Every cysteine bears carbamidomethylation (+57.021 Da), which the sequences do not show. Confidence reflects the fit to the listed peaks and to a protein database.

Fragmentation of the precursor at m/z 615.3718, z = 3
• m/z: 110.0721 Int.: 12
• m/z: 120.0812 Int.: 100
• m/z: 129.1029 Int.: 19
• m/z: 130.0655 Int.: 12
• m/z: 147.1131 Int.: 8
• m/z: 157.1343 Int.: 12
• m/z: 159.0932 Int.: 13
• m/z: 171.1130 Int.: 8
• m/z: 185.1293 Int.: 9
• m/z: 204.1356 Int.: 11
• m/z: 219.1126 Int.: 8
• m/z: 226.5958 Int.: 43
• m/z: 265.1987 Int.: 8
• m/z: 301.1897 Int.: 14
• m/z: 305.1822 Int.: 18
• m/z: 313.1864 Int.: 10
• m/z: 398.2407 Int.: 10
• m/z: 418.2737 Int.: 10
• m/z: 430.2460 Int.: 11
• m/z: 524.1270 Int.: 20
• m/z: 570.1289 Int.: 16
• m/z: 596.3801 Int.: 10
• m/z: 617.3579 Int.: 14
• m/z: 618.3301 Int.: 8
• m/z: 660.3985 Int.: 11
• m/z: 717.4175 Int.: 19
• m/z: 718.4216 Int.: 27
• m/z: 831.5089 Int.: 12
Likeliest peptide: LAQLGIAFSLIGEIITGK
Probability correct: 99%
Elemental formula: C86H146N20O24
Precursor error: +6.3 ppm
Matched intensity: 53%
Backbone bonds with an ion: 9 of 17
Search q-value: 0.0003
Order not fixed by the main ion series: L1-A2, L4-I6, A7-I11, E13-I14
Matched peaks: imm(F) (120.0812) | y7 (717.4175) | y1-18 (129.1029) | y3 (305.1822) | a2 (157.1343) | y6 (660.3985) | y2 (204.1356) | b6 (596.3801) | b3 (313.1864) | y4 (418.2737) | b2 (185.1293) | internal AF (219.1126) | y1 (147.1131) | internal LG (171.1130)

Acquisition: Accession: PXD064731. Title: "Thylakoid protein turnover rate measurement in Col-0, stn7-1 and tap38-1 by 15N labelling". Material from Arabidopsis thaliana was analysed. Conditions of this sample: strain: Col-0; genotype: wild type; treatment: 15N metabolic labelling. The proteins underwent trypsin digestion. Spectra were recorded on Orbitrap Exploris 240 using HCD fragmentation.